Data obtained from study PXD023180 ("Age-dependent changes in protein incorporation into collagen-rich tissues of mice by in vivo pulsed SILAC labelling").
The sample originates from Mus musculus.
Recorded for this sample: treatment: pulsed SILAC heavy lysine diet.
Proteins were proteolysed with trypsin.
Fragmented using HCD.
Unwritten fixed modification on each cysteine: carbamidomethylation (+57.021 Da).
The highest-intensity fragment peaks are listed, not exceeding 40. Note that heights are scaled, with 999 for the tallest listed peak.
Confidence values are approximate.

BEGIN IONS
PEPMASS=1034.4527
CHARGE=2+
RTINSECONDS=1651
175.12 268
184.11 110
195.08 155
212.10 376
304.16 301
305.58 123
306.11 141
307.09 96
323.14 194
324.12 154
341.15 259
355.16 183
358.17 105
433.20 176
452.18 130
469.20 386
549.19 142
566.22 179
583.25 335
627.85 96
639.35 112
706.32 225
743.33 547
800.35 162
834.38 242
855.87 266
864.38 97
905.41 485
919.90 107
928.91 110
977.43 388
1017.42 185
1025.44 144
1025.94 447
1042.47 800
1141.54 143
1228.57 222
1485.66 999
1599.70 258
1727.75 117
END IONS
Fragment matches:
1485.66  y12
1042.47  y8
743.33  y12++
905.41  y7
1025.94  precursor-NH3++
977.43  y16++
469.20  b4
212.10  b2
583.25  b5
304.16  y2
175.12  y1
855.87  y14-NH3++
341.15  b3
1599.70  y13
834.38  y6
706.32  y5
1228.57  y10
323.14  b3-H2O
355.16  PEQ internal
566.22  b5-NH3
433.20  y3
800.35  y13++
195.08  b2-NH3
324.12  b3-NH3
1025.44  precursor-H2O++
1141.54  y9
452.18  b4-NH3
1727.75  y14
184.11  a2
928.91  y15++
919.90  y15-H2O++
864.38  y14++
Proposed peptide: NPEQNPCSVHAQCIEER 99%
Modified residues: only the fixed ones | Chemical formula: C82H130N28O31S2 | Error: +0.5 ppm | Explained intensity: 90% | Bond coverage: 14 of 16 | Observed mass: 2066.891 Da | Order taken from the database: P6-C7, C13-I14